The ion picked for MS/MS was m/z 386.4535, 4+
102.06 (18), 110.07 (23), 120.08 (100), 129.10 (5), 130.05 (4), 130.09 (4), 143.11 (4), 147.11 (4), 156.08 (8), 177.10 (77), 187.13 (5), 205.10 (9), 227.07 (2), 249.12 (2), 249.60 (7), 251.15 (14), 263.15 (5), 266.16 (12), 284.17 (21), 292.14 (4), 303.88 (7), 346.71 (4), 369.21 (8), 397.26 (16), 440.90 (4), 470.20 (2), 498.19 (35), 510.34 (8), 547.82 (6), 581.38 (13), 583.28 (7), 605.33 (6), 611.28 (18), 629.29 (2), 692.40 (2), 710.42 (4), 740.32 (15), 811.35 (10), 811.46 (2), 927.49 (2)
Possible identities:
1. GFEDDRIEALLHK, 99%
Mods: none | Elemental formula: C68H107N19O22 | Precursor mass error: +0.7 ppm | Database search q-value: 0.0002 | Neutral mass: 1541.785 Da
Peak labels:
147.11,y1
284.17,y2
397.26,y3
510.34,y4
581.38,y5
710.42,y6
547.82,y9^2+
605.33,y10^2+
205.10,b2
129.10,y1-H2O
130.09,y1-NH3
266.16,y2-H2O
692.40,y6-H2O
346.71,y6-H2O^2+
177.10,a2
251.15,int(LH)
102.06,imm. E
110.07,imm. H
120.08,imm. F

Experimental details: Sample source (organism): Homo sapiens. Experimental condition: material: right atrium biopsy; clinical group: mitral valve regurgitation; fraction: 8. Digestion of the proteins employed trypsin. Precursors were fragmented using HCD; instrument: Q Exactive.